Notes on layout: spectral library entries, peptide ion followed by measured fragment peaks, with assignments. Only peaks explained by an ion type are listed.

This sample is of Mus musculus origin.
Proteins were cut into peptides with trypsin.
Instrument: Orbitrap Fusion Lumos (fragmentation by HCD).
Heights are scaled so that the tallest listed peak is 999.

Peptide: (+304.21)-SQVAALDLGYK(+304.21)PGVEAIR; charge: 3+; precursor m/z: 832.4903
175.119: 286 y1, 288.203: 71 y2, 300.156: 69 ALD internal, 305.215: 267 cleaved tag, 359.240: 185 y3, 392.247: 180 b1,
454.232: 64 PGVEA internal, 520.304: 285 b2, 591.381: 113 a3, 619.375: 315 b3, 653.398: 82 GYK(+304.21) internal, 690.412: 304 b4,
697.410: 141 y10^2+, 741.426: 999 y7, 753.953: 595 y11^2+, 761.450: 382 b5, 874.535: 117 b6, 878.021: 235 b11^2+,
939.044: 102 y15^2+, 989.560: 536 b7, 1069.114: 111 b15^2+, 1102.640: 103 b8, 1159.660: 129 b9, 1173.731: 186 y8,
1336.796: 72 y9, 1393.813: 330 y10, 1506.894: 266 y11, 1621.930: 133 y12, 1734.994: 108 y13, 1806.058: 88 y14,
1877.084: 75 y15
Est. probability: 0.99

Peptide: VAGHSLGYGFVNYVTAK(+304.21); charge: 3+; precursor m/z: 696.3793
110.071: 104 H immonium, 120.081: 270 F immonium, 136.076: 545 Y immonium, 173.128: 72 SL-CO internal, 201.123: 97 SL internal, 214.119: 100 VN internal,
250.119: 138 NY-CO internal, 278.114: 86 NY internal, 305.214: 112 cleaved tag, 337.198: 39 a4, 365.193: 65 b4, 377.182: 72 VNY internal,
451.320: 705 y1, 452.223: 86 b5, 495.246: 64 b10^2+, 505.330: 42 y2-NH3, 522.357: 486 y2, 537.314: 38 a6,
547.300: 59 b6-H2O, 565.309: 72 b6, 605.395: 50 y3-H2O, 622.331: 86 b7, 623.405: 999 y3, 683.332: 71 b13^2+,
722.473: 252 y4, 785.393: 124 b8, 824.405: 42 b9-H2O, 842.415: 248 b9, 885.536: 51 y5, 961.492: 86 a10,
971.469: 38 b10-H2O, 989.483: 435 b10, 1060.552: 40 a11, 1088.549: 136 b11, 1202.596: 184 b12, 1365.660: 42 b13
Est. probability: 0.99

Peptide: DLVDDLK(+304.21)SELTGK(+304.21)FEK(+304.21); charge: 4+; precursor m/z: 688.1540
120.081: 87 F immonium, 201.124: 999 a2, 217.082: 99 SE internal, 229.119: 776 b2, 305.215: 330 cleaved tag, 328.187: 152 b3,
330.130: 172 VDD internal, 451.320: 355 y1, 546.396: 116 LK(+304.21) internal, 558.244: 63 b5, 580.366: 175 y2, 608.882: 392 y5^2+,
659.407: 578 y6^2+, 661.422: 137 DLK(+304.21) internal, 693.759: 232 y10^3+, 715.948: 537 y7^2+, 727.433: 214 y3, 731.453: 107 y11^3+,
748.454: 66 DLK(+304.21)S internal, 769.802: 61 y12^3+, 776.450: 300 DDLK(+304.21) internal, 780.469: 137 y8^2+, 808.141: 128 y13^3+, 808.475: 229 y13^3+ 13C,
814.975: 67 y9-H2O^2+, 823.985: 531 y9^2+
Est. probability: 0.99